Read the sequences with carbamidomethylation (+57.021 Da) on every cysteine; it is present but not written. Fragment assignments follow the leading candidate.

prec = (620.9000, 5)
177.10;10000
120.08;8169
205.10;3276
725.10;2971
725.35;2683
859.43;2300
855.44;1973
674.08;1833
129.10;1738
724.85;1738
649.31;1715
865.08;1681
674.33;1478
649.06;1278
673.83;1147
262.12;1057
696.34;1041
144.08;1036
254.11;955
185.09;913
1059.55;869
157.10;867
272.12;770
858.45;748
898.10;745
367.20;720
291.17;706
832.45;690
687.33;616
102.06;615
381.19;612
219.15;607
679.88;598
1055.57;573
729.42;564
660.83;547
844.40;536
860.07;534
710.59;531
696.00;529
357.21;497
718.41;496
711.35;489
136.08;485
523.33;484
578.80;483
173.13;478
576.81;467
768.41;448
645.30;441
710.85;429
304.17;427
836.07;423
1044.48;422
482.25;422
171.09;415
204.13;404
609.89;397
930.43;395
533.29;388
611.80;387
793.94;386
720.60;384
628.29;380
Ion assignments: 102.06 immonium E; 120.08 immonium F; 129.10 y1-H2O; 136.08 immonium Y; 177.10 a2; 204.13 y2; 205.10 b2; 262.12 b3; 291.17 y3; 304.17 int(GFV); 482.25 y9++; 533.29 y5; 660.83 y12++; 696.00 y19+++; 696.34 y13++; 718.41 y7; 832.45 y8; 836.07 y22+++; 865.08 y23+++; 898.10 y24+++
Candidates, best first:
1. GFGFVSYEKHEDANKAVEEMNGKEISGK - 99%
Modifications: none
Elemental formula: C135H206N36O46S
Precursor mass error: +0.9 ppm
Intensity explained: 47%
Bonds covered: 14 of 27
From protein: Polyadenylate-binding protein 4 (PABPC4, Q13310)
Species: Homo sapiens

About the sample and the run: Sample from Homo sapiens. The sample: extract: whole proteome; method: triplex SILAC (light/medium/heavy), basic reversed-phase fractionation, Q Exactive; silac mix: light DMSO, medium lenalidomide 1 uM, heavy lenalidomide 10 uM; fraction: 05. Proteolysis: trypsin. Precursors were fragmented using HCD.